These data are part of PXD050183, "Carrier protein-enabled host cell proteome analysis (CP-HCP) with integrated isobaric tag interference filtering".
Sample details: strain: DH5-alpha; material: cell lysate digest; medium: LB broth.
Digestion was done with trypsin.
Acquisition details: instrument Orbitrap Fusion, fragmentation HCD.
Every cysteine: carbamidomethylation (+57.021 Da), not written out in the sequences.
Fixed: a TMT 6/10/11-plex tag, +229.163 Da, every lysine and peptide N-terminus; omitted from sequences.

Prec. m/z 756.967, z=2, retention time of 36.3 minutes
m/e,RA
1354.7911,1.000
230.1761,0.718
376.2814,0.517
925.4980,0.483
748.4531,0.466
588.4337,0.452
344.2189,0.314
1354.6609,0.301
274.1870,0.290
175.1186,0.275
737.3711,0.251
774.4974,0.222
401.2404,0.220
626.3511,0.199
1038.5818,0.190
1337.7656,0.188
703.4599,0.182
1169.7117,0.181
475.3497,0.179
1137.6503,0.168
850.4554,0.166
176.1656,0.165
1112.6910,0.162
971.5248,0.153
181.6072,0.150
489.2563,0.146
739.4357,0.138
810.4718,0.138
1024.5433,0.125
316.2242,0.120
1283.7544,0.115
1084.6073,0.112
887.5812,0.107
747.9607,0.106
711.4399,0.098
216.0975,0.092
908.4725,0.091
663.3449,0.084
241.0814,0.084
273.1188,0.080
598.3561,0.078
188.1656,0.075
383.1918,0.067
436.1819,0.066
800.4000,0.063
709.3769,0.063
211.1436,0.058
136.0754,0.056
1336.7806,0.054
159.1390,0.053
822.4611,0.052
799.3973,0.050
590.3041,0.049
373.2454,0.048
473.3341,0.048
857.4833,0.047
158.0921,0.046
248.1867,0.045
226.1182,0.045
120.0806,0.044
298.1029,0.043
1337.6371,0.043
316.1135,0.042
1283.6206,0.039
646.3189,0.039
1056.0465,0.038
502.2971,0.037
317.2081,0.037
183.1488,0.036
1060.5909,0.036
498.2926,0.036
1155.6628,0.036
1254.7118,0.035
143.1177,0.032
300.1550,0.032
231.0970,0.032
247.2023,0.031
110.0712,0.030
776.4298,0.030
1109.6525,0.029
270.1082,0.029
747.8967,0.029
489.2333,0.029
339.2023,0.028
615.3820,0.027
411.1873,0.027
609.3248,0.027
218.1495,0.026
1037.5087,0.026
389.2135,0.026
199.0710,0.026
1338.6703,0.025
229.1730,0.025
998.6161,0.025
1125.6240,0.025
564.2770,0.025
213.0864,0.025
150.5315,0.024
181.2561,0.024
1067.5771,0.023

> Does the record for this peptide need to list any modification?
Nope.

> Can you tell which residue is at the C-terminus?
Lysine, K.

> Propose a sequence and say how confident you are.
NGPQLADLVK
Estimated confidence: 0.99
Next best: nothing close

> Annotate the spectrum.
226.1182 int. PQ, 300.1550 int. LAD, 316.2242 a1, 339.2023 int. PQL, 344.2189 b1, 373.2454 a2, 376.2814 y1, 401.2404 b2, 475.3497 y2, 498.2926 b3, 588.4337 y3, 598.3561 a4, 609.3248 b4-NH3, 626.3511 b4, 703.4599 y4, 711.4399 a5, 739.4357 b5, 747.9607 prec-H2O^2, 748.4531 prec-NH3^2, 774.4974 y5, 810.4718 b6, 887.5812 y6, 908.4725 b7-NH3, 925.4980 b7, 998.6161 y7-NH3, 1038.5818 b8, 1109.6525 a9, 1112.6910 y8, 1137.6503 b9, 1169.7117 y9